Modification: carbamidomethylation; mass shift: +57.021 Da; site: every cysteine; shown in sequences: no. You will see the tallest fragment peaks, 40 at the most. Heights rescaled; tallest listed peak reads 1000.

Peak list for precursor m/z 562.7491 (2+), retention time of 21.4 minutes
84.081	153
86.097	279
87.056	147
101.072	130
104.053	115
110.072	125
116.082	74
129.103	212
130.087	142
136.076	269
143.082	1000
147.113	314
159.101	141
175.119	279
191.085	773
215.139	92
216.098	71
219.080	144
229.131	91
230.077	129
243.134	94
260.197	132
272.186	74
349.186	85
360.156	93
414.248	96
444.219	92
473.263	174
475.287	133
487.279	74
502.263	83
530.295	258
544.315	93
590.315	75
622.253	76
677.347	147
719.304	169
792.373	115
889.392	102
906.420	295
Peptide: SMNDSDSQLK
Assignment confidence: 0.99
Chemical formula: C43H73N13O20S | Monoisotopic mass: 1123.4816 Da | Intensity explained: 48% | Bond coverage: 7 of 9 | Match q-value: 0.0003 | Protein match: V-type proton ATPase 116 kDa subunit a 2 (vha-5, G5EEK9) | Order not fixed by the main ion series: S1-M2, S7-Q8
Labelled peaks: 147.113: y1, 260.197: y2, 475.287: y4, 590.315: y5, 677.347: y6, 792.373: y7, 906.420: y8, 219.080: b2, 129.103: y1-H2O, 130.087: y1-NH3, 889.392: y8-NH3, 191.085: a2, 84.081: Imm-K-NH3, 86.097: Imm-L/I, 87.056: Imm-N, 101.072: Imm-Q, 104.053: Imm-M

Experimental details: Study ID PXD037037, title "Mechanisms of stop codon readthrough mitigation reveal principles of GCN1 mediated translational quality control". Species listed for the study: Caenorhabditis elegans and Homo sapiens. Proteins were proteolysed with trypsin. How were the spectra acquired? On Q Exactive HF, using HCD.